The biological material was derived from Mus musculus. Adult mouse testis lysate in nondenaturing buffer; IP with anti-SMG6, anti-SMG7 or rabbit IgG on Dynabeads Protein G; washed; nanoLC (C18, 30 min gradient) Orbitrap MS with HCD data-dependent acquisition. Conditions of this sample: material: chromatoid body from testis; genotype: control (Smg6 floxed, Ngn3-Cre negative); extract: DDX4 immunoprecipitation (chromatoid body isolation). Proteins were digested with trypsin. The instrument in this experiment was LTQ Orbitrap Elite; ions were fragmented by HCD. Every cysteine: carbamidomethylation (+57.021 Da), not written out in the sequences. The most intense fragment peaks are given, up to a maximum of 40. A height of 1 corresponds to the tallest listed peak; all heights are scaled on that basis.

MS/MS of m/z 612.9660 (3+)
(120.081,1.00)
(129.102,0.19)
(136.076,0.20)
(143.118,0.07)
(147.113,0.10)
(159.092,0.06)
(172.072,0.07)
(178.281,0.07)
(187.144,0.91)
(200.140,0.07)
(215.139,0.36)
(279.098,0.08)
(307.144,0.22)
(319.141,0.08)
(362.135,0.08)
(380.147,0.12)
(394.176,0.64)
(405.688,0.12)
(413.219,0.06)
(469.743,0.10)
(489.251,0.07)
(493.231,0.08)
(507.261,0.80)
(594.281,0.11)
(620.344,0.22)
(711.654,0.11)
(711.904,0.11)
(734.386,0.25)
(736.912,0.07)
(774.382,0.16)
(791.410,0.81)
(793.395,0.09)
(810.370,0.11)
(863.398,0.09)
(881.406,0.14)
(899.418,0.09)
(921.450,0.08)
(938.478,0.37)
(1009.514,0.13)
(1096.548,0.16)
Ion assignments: 120.081: immonium F | 129.102: y1-H2O | 136.076: immonium Y | 147.113: y1 | 172.072: internal GN | 187.144: a2 | 215.139: b2 | 279.098: internal YD | 307.144: y2 | 319.141: internal FGN | 362.135: internal YDT-H2O | 380.147: internal YDT | 394.176: y3 | 469.743: y8 2+ | 489.251: y4-H2O | 493.231: b4 | 507.261: y4 | 594.281: b5 | 620.344: y5 | 734.386: y6 | 774.382: y7-NH3 | 791.410: y7 | 810.370: b7-H2O | 881.406: b8-H2O | 899.418: b8 | 921.450: y8-NH3 | 938.478: y8 | 1009.514: y9 | 1096.548: y10
Best candidate: TLYDTFSAFGNILSCK
Estimated probability: 99%
Elemental formula: C83H125N19O26S; Monoisotopic mass: 1835.8764 Da; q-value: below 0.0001; Neutral mass: 1835.876 Da